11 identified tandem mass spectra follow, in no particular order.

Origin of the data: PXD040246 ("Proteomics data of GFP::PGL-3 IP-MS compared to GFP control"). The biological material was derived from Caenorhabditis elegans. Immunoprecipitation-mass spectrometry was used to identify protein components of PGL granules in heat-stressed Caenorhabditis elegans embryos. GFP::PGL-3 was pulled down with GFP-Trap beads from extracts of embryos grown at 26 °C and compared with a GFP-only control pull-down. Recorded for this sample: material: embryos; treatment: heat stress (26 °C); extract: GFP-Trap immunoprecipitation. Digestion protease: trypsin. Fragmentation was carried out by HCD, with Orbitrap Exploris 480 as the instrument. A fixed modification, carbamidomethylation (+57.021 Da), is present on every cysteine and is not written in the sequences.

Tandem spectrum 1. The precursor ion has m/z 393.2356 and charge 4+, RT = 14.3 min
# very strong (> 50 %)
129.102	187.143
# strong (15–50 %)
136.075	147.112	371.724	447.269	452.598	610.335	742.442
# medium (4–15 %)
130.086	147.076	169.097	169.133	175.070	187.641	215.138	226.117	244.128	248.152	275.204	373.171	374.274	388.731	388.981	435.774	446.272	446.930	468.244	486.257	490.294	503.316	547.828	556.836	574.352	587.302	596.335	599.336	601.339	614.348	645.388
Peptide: TIDKEIKPAAEVKK (99%)
Molecular formula: C70H124N18O22; Matched intensity: 78%; Cleavages seen: 12 of 13; From protein: Nuclear Pore complex Protein (npp-9, Q86G90); Organism: Caenorhabditis elegans
Assignments: y(1)+ (147.11) | y(2)+ (275.20) | y(3)+ (374.27) | y(3)++ (187.64) | y(4)+ (503.32) | y(5)+ (574.35) | y(6)+ (645.39) | y(7)+ (742.44) | y(7)++ (371.72) | y(7)+++ (248.15) | y(8)++ (435.77) | y(10)++ (556.84) | y(12)+++ (452.60) | y(13)+++ (490.29) | b(2)+ (215.14) | b(5)+ (587.30) | y(1)-H2O+ (129.10) | y(1)-NH3+ (130.09) | y(10)-H2O++ (547.83) | a(2)+ (187.14) | precursor-H2O++++ (388.73) | precursor-NH3++++ (388.98) | PA internal (169.10) | DK internal (244.13) | DKE internal (373.17) | PAAEV internal (468.24) | PAAEVK internal (596.34)

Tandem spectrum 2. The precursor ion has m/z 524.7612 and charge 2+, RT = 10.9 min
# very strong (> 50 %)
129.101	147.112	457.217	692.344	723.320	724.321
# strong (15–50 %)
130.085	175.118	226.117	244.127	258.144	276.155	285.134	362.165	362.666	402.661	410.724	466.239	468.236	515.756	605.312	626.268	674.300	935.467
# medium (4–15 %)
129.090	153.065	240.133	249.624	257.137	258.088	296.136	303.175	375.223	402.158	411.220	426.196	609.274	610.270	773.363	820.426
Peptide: [Acetyl]-ADKSTEVEK (99%)
Molecular formula: C43H73N11O19; Matched intensity: 49%; Cleavages seen: 7 of 8; From protein: Ribosome biogenesis regulatory protein homolog (rrsr-1, Q9XVT0); Organism: Caenorhabditis elegans
Assignments: y(1)+ (147.11) | y(2)+ (276.16) | y(3)+ (375.22) | y(5)+ (605.31) | y(6)+ (692.34) | y(7)++ (410.72) | y(8)+ (935.47) | y(8)++ (468.24) | b(6)+ (674.30) | b(7)+ (773.36) | y(1)-H2O+ (129.10) | y(1)-NH3+ (130.09) | y(2)-H2O+ (258.14) | y(4)-NH3++ (244.13) | b(4)-H2O+ (426.20) | precursor-H2O++ (515.76)

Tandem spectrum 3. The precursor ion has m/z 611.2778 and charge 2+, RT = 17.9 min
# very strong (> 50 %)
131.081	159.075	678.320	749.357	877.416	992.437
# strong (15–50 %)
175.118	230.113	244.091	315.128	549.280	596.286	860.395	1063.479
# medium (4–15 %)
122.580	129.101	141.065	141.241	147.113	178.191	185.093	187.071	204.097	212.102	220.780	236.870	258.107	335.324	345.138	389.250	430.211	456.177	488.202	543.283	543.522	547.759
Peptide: SAADQAECTLR (99%)
Molecular formula: C47H80N16O20S; Matched intensity: 85%; Cleavages seen: 8 of 10; From protein: Non-structural maintenance of chromosomes element 4 (CELE_F26A1.1, Q19805); Organism: Caenorhabditis elegans
Assignments: y(1)+ (175.12) | y(3)+ (389.25) | y(4)+ (549.28) | y(5)+ (678.32) | y(6)+ (749.36) | y(7)+ (877.42) | y(8)+ (992.44) | y(9)+ (1063.48) | b(2)+ (159.08) | b(3)+ (230.11) | b(4)+ (345.14) | y(7)-NH3+ (860.40) | y(7)-H2O++ (430.21) | b(2)-H2O+ (141.07) | b(3)-H2O+ (212.10) | a(2)+ (131.08) | AD internal (187.07) | DQ internal (244.09) | AAD internal (258.11) | ADQ internal (315.13)

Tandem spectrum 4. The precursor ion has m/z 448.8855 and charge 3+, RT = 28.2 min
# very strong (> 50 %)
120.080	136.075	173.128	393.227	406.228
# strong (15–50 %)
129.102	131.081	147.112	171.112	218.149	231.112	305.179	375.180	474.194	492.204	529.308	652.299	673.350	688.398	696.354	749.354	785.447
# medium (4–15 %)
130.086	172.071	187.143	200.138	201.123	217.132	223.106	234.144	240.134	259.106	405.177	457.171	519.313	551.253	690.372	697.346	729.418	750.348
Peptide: QFESYGNITSAK (99%)
Molecular formula: C59H89N15O21; Matched intensity: 51%; Cleavages seen: 8 of 11
Assignments: y(1)+ (147.11) | y(2)+ (218.15) | y(3)+ (305.18) | y(4)+ (406.23) | y(5)+ (519.31) | y(7)+ (690.37) | b(3)+ (405.18) | b(4)+ (492.20) | y(1)-H2O+ (129.10) | y(1)-NH3+ (130.09) | y(2)-H2O+ (200.14) | y(2)-NH3+ (201.12) | y(7)-NH3+ (673.35) | b(2)-NH3+ (259.11) | b(4)-H2O+ (474.19) | GN internal (172.07) | F immonium (120.08) | Y immonium (136.08)

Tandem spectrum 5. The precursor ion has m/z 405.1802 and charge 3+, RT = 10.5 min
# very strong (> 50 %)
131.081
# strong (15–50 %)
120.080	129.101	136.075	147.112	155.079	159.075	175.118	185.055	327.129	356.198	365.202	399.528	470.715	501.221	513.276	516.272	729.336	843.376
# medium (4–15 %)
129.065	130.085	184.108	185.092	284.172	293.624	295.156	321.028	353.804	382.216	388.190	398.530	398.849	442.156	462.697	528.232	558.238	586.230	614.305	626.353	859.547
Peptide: SADPNDIGCHK (99%)
Molecular formula: C48H76N16O19S; Matched intensity: 53%; Cleavages seen: 8 of 10; From protein: Serine/threonine-protein kinase spk-1 (spk-1, Q03563); Organism: Caenorhabditis elegans
Assignments: y(1)+ (147.11) | y(2)+ (284.17) | y(4)+ (501.22) | y(5)+ (614.31) | y(6)+ (729.34) | y(7)+ (843.38) | y(8)++ (470.72) | y(9)++ (528.23) | b(2)+ (159.08) | y(1)-H2O+ (129.10) | y(1)-NH3+ (130.09) | a(2)+ (131.08) | DPN internal (327.13) | DPND internal (442.16)

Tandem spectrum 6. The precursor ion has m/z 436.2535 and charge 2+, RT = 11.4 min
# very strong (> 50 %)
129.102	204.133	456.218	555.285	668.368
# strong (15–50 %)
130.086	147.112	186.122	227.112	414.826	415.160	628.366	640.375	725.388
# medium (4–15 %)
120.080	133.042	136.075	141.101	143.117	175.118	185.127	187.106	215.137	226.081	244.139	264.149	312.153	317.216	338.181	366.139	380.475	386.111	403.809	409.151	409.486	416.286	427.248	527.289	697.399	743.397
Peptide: SRPDVIGK (99%)
Molecular formula: C37H66N12O12; Matched intensity: 79%; Cleavages seen: 5 of 7; From protein: Condensin-2 complex subunit kle-2 (kle-2, P34341); Organism: Caenorhabditis elegans
Assignments: y(1)+ (147.11) | y(2)+ (204.13) | y(3)+ (317.22) | y(4)+ (416.29) | y(6)+ (628.37) | b(2)+ (244.14) | b(4)+ (456.22) | b(5)+ (555.29) | b(6)+ (668.37) | b(7)+ (725.39) | y(1)-H2O+ (129.10) | y(1)-NH3+ (130.09) | y(2)-H2O+ (186.12) | y(2)-NH3+ (187.11) | b(2)-NH3+ (227.11) | a(5)+ (527.29) | a(6)+ (640.38) | a(7)+ (697.40) | precursor-H2O++ (427.25) | PDV internal (312.15)

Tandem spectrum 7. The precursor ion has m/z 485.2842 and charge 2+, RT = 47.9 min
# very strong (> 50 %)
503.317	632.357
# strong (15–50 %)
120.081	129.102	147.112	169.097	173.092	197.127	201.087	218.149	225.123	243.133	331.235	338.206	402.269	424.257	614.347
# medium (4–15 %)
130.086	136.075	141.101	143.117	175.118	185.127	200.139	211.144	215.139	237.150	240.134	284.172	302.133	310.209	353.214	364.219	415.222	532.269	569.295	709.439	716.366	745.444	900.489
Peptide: [Gln->pyro-Glu]-QLIETALAK (99%)
Molecular formula: C44H76N10O14; Matched intensity: 68%; Cleavages seen: 7 of 8; From protein: COP9 signalosome complex subunit 1 (csn-1, Q9GS00); Organism: Caenorhabditis elegans
Assignments: y(1)+ (147.11) | y(2)+ (218.15) | y(3)+ (331.24) | y(4)+ (402.27) | y(5)+ (503.32) | y(6)+ (632.36) | y(7)+ (745.44) | b(2)+ (225.12) | b(3)+ (338.21) | y(1)-H2O+ (129.10) | y(1)-NH3+ (130.09) | y(2)-H2O+ (200.14) | y(6)-H2O+ (614.35) | y(7)-H2O++ (364.22) | a(2)+ (197.13) | a(3)+ (310.21) | TA internal (173.09) | AL internal (185.13) | IE-CO internal (215.14) | IE internal (243.13) | ETA internal (302.13)

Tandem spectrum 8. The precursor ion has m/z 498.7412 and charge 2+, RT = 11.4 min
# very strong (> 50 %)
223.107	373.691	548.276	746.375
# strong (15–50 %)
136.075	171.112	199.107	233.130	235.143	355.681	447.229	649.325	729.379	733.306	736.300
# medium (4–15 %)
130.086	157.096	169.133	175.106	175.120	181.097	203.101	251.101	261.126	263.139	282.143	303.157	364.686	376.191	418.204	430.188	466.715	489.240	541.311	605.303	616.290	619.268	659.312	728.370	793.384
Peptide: SYPTTAGSGR (99%)
Molecular formula: C41H65N13O16; Matched intensity: 71%; Cleavages seen: 6 of 9; From protein: Protein CDV3 homolog (CELE_F42A10.5, Q20310); Organism: Caenorhabditis elegans
Assignments: y(1)+ (175.12) | y(4)+ (376.19) | y(5)+ (447.23) | y(6)+ (548.28) | y(7)+ (649.33) | y(8)+ (746.38) | y(8)++ (373.69) | b(2)+ (251.10) | y(8)-H2O+ (728.37) | y(8)-H2O++ (364.69) | a(2)+ (223.11) | PT-CO internal (171.11) | TT-CO internal (175.11) | PT-H2O internal (181.10) | PT internal (199.11) | TT internal (203.10) | Y immonium (136.08)

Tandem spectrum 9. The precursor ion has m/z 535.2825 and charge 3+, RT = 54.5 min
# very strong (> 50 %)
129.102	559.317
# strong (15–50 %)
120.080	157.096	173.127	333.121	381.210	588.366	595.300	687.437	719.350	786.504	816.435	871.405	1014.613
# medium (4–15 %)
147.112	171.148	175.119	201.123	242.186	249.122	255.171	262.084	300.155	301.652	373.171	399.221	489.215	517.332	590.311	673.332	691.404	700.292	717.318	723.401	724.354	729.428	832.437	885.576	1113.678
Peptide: LNNIM[Oxidation]AVIESIQDK (90%)
Molecular formula: C68H118N18O24S; Matched intensity: 25%; Cleavages seen: 5 of 13; From protein: K Homology domain-containing protein (nova-1, A0A4V0ILI5); Organism: Caenorhabditis elegans
Assignments: y(1)+ (147.11) | y(5)+ (590.31) | y(6)+ (719.35) | y(7)+ (832.44) | b(6)+ (673.33) | y(1)-H2O+ (129.10) | y(3)-NH3+ (373.17)

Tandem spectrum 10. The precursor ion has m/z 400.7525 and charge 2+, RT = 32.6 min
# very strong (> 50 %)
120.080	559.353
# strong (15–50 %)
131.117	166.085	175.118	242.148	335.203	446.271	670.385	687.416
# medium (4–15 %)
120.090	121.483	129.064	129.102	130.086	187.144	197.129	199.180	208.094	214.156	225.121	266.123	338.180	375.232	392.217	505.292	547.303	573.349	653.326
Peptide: LQLASLR (99%)
Molecular formula: C35H65N11O10; Matched intensity: 49%; Cleavages seen: 5 of 6
Assignments: y(1)+ (175.12) | y(3)+ (375.23) | y(4)+ (446.27) | y(5)+ (559.35) | y(6)+ (687.42) | b(2)+ (242.15) | y(6)-NH3+ (670.39) | y(6)-H2O++ (335.20) | b(2)-NH3+ (225.12) | a(2)+ (214.16)

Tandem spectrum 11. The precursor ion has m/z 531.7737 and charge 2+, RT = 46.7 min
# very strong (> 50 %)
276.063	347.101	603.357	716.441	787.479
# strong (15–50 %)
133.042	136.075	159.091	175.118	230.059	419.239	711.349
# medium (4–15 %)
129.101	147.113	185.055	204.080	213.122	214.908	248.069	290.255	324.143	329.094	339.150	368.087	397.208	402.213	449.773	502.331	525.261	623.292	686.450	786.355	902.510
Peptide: CDALALPFR (99%)
Molecular formula: C47H75N13O13S; Matched intensity: 66%; Cleavages seen: 6 of 8; From protein: Fe2OG dioxygenase domain-containing protein (alkb-8, Q9U3P9); Organism: Caenorhabditis elegans
Assignments: y(1)+ (175.12) | y(3)+ (419.24) | y(5)+ (603.36) | y(6)+ (716.44) | y(7)+ (787.48) | y(8)+ (902.51) | b(2)+ (276.06) | b(3)+ (347.10) | y(3)-NH3+ (402.21) | b(3)-H2O+ (329.09) | a(1)+ (133.04) | a(2)+ (248.07)